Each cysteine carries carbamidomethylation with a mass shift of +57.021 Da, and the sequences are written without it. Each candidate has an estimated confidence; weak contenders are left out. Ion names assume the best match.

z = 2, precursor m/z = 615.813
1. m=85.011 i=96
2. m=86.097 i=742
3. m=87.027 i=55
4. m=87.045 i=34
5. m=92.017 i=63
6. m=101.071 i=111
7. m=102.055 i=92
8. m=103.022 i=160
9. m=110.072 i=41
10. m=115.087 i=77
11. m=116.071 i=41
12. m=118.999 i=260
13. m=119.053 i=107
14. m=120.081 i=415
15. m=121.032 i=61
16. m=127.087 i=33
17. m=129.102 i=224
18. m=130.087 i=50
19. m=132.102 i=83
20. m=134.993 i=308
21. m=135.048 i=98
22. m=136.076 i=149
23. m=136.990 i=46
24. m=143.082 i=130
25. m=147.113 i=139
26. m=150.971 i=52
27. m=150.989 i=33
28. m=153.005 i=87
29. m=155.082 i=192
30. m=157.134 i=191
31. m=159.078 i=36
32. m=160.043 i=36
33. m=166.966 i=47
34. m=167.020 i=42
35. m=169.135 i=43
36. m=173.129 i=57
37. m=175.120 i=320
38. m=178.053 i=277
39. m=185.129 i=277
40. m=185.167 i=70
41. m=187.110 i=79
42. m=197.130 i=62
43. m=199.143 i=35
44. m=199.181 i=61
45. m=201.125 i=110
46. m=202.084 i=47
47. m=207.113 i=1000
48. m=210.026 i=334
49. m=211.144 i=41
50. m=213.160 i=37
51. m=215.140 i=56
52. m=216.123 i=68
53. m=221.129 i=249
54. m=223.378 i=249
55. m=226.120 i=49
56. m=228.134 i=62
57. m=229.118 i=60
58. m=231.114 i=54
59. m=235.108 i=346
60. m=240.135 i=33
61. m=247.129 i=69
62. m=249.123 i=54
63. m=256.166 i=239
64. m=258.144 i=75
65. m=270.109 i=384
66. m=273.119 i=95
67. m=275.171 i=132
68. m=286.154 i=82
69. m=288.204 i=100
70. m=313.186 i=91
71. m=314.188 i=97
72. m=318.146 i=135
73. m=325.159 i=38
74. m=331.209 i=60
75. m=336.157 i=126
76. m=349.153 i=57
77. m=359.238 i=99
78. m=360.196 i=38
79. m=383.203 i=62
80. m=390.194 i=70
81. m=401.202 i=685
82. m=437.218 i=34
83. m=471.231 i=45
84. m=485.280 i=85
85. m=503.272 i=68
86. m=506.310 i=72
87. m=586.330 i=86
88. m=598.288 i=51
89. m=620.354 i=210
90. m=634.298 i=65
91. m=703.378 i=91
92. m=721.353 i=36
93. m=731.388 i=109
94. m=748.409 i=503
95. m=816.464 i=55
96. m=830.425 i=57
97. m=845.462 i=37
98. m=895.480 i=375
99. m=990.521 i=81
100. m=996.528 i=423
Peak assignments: 175.12 -> y1, 288.20 -> y2, 359.24 -> y3, 506.31 -> y4, 620.35 -> y5, 748.41 -> y6, 895.48 -> y7, 996.53 -> y8, 235.11 -> b2, 336.16 -> b3, 731.39 -> y6-NH3, 318.15 -> b3-H2O, 207.11 -> a2, 86.10 -> Imm-L/I, 101.07 -> Imm-Q, 120.08 -> Imm-F
Rank 1: SFTFQNFALR
Reliability: fairly confident, 90%
Next best: none close
Mods: none
Molecular formula: C58H83N15O15
Cleavages seen: 8 of 9
Protein's organism: Saccharomyces cerevisiae
Neutral mass: 1229.611 Da
Residues the ladder does not order: S1-F2

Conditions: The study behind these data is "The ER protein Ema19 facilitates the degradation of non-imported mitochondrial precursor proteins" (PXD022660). Species listed for the study: Chlamydomonas reinhardtii and Saccharomyces cerevisiae. Experimental condition: material: cell lysate; medium: full medium with 2% glucose; extract: GFP-Trap co-immunoprecipitation, on-bead tryptic digest. The enzyme used for digestion was trypsin. Acquisition was done on Q Exactive HF. Processing: isotope clusters collapsed and converted to charge 1; other peaks left as measured.